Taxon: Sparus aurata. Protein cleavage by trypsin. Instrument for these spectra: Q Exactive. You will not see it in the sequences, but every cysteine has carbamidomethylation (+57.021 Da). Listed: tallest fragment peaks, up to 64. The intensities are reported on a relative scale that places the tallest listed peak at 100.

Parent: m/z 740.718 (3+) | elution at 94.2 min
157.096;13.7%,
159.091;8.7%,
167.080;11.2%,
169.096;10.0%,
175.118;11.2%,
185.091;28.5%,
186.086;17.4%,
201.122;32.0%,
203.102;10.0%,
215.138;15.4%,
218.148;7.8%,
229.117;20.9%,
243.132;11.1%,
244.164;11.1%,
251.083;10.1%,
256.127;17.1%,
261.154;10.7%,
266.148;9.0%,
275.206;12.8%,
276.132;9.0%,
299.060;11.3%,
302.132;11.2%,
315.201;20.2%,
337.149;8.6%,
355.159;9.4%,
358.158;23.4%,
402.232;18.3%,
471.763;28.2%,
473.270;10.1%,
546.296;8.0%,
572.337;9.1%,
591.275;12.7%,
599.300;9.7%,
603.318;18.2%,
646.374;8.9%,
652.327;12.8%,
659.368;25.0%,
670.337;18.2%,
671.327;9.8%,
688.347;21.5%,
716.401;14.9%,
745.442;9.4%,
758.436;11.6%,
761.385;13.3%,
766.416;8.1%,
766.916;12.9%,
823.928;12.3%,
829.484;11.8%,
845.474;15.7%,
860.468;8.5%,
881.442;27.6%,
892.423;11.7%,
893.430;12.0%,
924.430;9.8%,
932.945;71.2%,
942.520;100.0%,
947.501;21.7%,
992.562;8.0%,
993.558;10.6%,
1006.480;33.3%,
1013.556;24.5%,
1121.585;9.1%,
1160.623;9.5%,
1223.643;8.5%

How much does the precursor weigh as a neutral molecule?
2219.132 Da; that is (m/z − 1.00728) times 3.

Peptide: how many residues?
23 residues.

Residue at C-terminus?
K, that is, lysine.

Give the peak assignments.
y2 = 218.148; y3 = 315.201; y4 = 402.232; y5 = 473.270; y6 = 572.337; y7 = 659.368; y8 = 758.436; y9 = 845.474; y10 = 942.520; y10^2 = 471.763; y11 = 1013.556; y12 = 1160.623; b2 = 203.102; b7 = 688.347; y2-NH3 = 201.122; b2-H2O = 185.091; b3-H2O = 256.127; b6-H2O = 599.300; b7-H2O = 670.337; internal AP = 169.096; internal TL = 215.138; internal TAE = 302.132; internal PSSTFA = 591.275

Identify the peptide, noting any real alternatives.
TTAETLAPSSTFAPSVSVASPAK, very strong, 99%

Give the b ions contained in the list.
b2 and b7.